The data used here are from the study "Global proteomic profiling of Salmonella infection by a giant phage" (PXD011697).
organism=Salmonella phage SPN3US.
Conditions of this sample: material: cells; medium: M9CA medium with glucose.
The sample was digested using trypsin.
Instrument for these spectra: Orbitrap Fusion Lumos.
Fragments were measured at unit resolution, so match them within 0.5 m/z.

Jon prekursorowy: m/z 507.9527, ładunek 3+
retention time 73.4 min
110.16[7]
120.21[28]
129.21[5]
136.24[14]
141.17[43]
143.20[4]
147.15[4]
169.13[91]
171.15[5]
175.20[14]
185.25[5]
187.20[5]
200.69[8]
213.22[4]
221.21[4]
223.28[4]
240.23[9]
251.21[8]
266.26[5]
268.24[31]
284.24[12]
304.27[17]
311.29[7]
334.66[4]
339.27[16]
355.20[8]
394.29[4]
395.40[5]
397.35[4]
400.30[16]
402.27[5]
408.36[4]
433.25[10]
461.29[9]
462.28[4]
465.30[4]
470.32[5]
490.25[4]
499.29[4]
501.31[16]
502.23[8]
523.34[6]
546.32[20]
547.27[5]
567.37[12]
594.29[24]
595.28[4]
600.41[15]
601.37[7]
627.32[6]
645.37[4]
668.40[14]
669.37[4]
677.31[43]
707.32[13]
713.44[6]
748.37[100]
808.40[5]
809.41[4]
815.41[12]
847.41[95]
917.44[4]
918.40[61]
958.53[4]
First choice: [Gln->pyro-Glu]-QKDPAAIFTGIIHK
Estimated confidence: very strong
Competing matches: nothing close
Modified residues: cyclisation to pyroglutamate on the N-terminus
Formula: C71H112N18O19
Calculated monoisotopic mass: 1520.8351 Da
Matched intensity: 18%
Bond coverage: 10 of 13
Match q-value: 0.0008
Measured neutral mass: 1520.836 Da
Order not fixed by the main ion series: Q1-K2, P4-A5, G10-I11
Identified fragments:
Imm-F: 120.21
b6: 594.29
y6: 668.40
b7: 707.32
y7: 815.41
y5: 567.37
y2: 284.24
b2: 240.23
b3: 355.20
Imm-H: 110.16
b5: 523.34
y2-H2O: 266.26
y7 2+: 408.36
y3: 397.35
y6 isotope: 669.37
y1: 147.15
b6 isotope: 595.28